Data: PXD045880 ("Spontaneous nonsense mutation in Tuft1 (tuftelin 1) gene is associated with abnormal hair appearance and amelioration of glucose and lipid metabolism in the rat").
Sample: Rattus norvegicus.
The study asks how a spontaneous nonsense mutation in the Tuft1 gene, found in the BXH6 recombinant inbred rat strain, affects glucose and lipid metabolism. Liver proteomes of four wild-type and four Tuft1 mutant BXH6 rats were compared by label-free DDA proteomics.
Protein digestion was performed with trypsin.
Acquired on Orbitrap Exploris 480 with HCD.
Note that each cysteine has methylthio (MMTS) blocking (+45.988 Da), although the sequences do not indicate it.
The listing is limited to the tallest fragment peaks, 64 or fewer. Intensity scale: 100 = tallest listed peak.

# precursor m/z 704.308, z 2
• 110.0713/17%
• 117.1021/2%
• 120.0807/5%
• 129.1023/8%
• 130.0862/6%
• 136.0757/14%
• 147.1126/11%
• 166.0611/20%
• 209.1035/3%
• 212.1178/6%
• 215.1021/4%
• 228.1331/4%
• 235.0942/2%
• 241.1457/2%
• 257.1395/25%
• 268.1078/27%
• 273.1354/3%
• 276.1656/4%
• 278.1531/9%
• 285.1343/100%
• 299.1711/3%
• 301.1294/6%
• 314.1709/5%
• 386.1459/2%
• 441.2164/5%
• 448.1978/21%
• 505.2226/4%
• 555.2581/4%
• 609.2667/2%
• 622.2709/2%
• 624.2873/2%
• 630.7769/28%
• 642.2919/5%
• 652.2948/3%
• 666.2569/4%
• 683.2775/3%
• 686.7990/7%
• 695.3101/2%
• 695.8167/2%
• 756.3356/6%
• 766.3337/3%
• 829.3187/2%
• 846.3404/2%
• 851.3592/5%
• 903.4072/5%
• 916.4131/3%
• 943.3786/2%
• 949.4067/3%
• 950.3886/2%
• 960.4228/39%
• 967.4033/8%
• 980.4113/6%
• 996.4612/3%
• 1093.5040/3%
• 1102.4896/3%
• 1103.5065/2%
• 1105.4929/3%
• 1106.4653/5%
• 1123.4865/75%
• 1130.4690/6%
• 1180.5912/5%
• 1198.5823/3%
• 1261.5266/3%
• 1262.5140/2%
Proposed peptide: FHYGFNSNYMK - 0.90
Theoretical neutral mass: 1406.6078 Da; Intensity explained: 74%; Bonds covered: 10 of 10; Organism: Rattus norvegicus; Order not fixed by the main ion series: none
Fragment matches: 110.07 [imm(H)], 120.08 [imm(F)], 129.10 [y1-H2O], 130.09 [y1-NH3], 136.08 [imm(Y)], 147.11 [y1], 257.14 [a2], 273.14 [int. HY-CO], 278.15 [y2], 285.13 [b2], 301.13 [int. HY], 441.22 [y3], 448.20 [b3], 505.22 [b4], 555.26 [y4], 624.29 [y5-H2O], 630.78 [y10^2], 642.29 [y5], 652.29 [b5], 695.31 [parent-H2O^2], 695.82 [parent-H2O^2 isotope], 756.34 [y6], 766.33 [b6], 903.41 [y7], 950.39 [b8-NH3], 960.42 [y8], 967.40 [b8], 1106.47 [y9-NH3], 1123.49 [y9], 1130.47 [b9]